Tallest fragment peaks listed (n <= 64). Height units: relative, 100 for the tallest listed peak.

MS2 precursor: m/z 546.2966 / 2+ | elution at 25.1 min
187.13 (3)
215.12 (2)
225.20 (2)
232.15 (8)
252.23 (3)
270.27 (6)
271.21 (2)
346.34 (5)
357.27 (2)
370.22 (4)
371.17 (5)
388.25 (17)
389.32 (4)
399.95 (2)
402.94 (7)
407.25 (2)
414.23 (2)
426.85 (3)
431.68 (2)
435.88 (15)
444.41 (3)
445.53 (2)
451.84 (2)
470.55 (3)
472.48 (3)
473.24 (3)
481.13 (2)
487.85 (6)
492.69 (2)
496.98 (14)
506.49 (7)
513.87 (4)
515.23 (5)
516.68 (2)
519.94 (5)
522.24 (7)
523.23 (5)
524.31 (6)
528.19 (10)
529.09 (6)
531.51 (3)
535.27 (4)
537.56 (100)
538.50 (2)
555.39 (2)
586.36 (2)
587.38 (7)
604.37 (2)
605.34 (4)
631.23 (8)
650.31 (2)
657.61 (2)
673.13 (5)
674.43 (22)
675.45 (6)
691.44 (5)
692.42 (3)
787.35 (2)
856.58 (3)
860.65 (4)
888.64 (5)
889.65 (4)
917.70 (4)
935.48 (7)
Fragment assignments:
- 232.15: y2
- 388.25: y3
- 604.37: y5
- 691.44: y6
- 496.98: y9 2+
- 187.13: b2
- 215.12: y2-NH3
- 370.22: y3-H2O
- 371.17: y3-NH3
- 586.36: y5-H2O
- 674.43: y6-NH3
- 270.27: b3-H2O
- 537.56: precursor-H2O 2+
- 389.32: y3 iso1
- 675.45: y6-NH3 iso1
Match: VSTISSERGR
Match probability: 0.99
Could also be: none close
PTMs: none
Molecular formula: C43H78N16O17
Error: +5.1 ppm
Share of listed intensity explained: 50%
Cleavages seen: 6 of 9
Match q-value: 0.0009
Precursor neutral mass: 1090.579 Da

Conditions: Bacteroid proteomes of near isogenic Rhizobium leguminosarum strains were compared between pea nodules (bv. viciae A34) and common bean nodules (bv. phaseoli 4292). Absolute protein abundance was measured with a Hi3 spike-in standard, using three biological replicates each run three times. The sample: material: root nodule bacteroids. Digest: trypsin. Instrument used: LTQ Orbitrap. Fragmentation used: CID. MS2 resolution: low (0.5 m/z tolerance).